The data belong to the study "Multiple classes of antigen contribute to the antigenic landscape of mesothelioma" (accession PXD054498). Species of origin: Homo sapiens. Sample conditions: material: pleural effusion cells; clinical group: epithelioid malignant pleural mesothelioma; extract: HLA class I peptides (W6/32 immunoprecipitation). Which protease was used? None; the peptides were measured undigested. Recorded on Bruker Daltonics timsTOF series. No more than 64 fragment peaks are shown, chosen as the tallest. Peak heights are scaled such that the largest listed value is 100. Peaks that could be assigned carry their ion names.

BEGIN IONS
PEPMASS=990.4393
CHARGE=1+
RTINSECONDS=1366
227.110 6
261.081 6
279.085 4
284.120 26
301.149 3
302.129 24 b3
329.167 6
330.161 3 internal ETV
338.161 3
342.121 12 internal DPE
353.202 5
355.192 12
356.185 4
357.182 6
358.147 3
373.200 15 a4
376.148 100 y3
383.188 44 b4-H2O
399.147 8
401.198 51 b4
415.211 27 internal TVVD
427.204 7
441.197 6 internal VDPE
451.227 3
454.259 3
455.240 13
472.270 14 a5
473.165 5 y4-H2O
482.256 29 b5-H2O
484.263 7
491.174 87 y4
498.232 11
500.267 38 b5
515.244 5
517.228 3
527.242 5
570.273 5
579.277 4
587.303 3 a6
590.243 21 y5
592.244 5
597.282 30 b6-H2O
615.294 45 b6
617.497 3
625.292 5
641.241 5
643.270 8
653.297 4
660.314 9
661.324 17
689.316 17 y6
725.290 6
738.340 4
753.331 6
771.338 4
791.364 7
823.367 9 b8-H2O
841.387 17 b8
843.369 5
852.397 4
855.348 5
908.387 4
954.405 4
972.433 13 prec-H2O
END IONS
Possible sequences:
1. AETVVDPEM	99%
Modifications: none | Calculated mass: 989.4376 Da | Precursor mass error: -5.6 ppm | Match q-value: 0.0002 | Protein: NEDD8 ultimate buster 1 (NUB1, Q9Y5A7) | Position in protein: 201-209 | Taxon: Homo sapiens